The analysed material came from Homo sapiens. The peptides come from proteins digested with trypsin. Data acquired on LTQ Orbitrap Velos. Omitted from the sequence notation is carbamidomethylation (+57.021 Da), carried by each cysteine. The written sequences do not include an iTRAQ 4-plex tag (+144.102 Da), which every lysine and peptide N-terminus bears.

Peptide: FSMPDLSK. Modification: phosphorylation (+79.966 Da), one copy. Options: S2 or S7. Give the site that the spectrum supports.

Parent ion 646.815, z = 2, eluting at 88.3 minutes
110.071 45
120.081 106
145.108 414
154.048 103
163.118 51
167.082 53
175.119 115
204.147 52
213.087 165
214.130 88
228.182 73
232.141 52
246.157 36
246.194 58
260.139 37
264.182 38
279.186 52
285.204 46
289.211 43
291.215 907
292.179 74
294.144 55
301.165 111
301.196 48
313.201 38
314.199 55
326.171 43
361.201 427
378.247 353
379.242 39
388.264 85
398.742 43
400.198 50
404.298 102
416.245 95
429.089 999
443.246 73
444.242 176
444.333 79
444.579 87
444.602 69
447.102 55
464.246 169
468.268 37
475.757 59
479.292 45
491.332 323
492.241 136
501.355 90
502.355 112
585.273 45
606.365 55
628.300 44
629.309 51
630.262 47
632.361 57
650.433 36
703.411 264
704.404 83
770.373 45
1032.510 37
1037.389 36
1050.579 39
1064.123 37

The peptide is FS(+79.97)MPDLSK, with the modification on S2. A fit to y(2) at 378.247, y(3) at 491.332 and y(5) at 703.411 is obtained with S2 and not with S7.

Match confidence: 99%
Marked peaks: 120.081 = Imm-F, 264.182 = a(1), 291.215 = y(1), 292.179 = b(1), 326.171 = internal PDL, 361.201 = b(2)-H3PO4, 378.247 = y(2), 491.332 = y(3), 492.241 = b(3)-H3PO4, 606.365 = y(4), 703.411 = y(5)